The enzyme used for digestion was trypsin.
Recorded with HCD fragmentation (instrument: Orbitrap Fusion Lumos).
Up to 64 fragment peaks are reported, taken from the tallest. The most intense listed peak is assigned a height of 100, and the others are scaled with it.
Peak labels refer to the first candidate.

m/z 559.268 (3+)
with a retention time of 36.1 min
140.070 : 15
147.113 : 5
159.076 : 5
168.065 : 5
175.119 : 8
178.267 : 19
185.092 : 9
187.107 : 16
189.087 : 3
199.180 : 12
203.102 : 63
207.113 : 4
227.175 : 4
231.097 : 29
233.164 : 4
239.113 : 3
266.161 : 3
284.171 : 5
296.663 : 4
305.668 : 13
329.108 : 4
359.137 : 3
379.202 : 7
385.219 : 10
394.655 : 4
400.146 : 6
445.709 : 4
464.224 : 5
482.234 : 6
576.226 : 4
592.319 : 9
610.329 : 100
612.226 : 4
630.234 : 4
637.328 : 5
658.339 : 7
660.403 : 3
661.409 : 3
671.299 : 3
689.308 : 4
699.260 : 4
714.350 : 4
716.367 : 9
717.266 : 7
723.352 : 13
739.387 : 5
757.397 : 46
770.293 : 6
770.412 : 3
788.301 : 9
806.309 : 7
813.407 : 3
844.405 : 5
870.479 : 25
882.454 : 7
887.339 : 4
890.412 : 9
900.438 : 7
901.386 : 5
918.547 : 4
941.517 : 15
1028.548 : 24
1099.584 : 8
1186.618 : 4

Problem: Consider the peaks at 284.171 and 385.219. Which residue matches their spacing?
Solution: Subtraction gives 101.048, which matches the residue mass of threonine (T) (101.048).

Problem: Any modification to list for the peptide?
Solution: No reportable modification.

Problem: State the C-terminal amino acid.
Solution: K, that is, lysine.

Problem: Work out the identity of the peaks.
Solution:
m/z 147.11: y1
m/z 284.17: y2
m/z 385.22: y3
m/z 610.33: y5
m/z 305.67: y5++
m/z 757.40: y6
m/z 379.20: y6++
m/z 870.48: y7
m/z 941.52: y8
m/z 1028.55: y9
m/z 1099.58: y10
m/z 1186.62: y11
m/z 637.33: y12++
m/z 723.35: y14++
m/z 231.10: b2
m/z 806.31: b9
m/z 266.16: y2-H2O
m/z 592.32: y5-H2O
m/z 296.66: y5-H2O++
m/z 739.39: y6-H2O
m/z 714.35: y14-H2O++
m/z 630.23: b7-H2O
m/z 717.27: b8-H2O
m/z 788.30: b9-H2O
m/z 901.39: b10-H2O
m/z 203.10: a2
m/z 159.08: internal-SA
m/z 239.11: internal-TH
m/z 464.22: internal-PQTH

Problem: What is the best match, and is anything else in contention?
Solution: TEGDSSASALFPQTHK
Chance of being right: 0.99
Not ruled out: none close

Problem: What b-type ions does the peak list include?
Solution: b2 and b9.

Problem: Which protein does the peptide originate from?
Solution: Ankyrin 2 (ANK2, A0A2I3MZ30, Papio anubis), residues 3739 to 3754.

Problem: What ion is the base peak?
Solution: m/z 610.329 is y5: the last 5 residues (PQTHK), charge 1+.

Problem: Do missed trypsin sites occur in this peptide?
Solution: Count: 0.